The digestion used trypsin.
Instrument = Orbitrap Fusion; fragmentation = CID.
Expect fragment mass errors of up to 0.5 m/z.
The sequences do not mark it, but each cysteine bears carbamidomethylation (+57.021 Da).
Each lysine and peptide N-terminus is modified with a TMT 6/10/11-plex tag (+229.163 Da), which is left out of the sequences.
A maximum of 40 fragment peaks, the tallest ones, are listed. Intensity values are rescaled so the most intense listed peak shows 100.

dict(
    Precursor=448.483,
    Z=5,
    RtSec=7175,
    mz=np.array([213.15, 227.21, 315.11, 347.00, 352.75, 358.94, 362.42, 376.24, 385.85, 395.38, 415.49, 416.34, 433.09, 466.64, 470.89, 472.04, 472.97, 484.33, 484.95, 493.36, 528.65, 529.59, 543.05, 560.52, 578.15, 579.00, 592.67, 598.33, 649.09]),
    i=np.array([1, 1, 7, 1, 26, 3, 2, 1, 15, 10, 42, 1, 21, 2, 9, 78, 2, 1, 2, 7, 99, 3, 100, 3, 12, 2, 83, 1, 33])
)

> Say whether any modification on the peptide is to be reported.
No.

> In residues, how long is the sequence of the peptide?
15 residues long.

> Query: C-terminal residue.
Lysine, K.

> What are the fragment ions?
{"358.94": "y4(2+)", "415.49": "y5(2+)", "472.04": "y6(2+)", "528.65": "y7(2+)", "352.75": "y7(3+)", "578.15": "y8(2+)", "385.85": "y8(3+)", "493.36": "b6(2+)", "543.05": "b7(2+)", "592.67": "b8(2+)", "395.38": "b8(3+)", "649.09": "b9(2+)", "433.09": "b9(3+)", "470.89": "b10(3+)"}

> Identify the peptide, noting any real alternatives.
{"RHPDYSVVLLLRLAK": 0.99}

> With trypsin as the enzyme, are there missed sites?
2 in total, after R1 and R12.

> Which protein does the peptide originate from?
Albumin (ALB, P02768, Homo sapiens), residues 361 to 375.

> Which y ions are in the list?
y4, y5, y6, y7 and y8.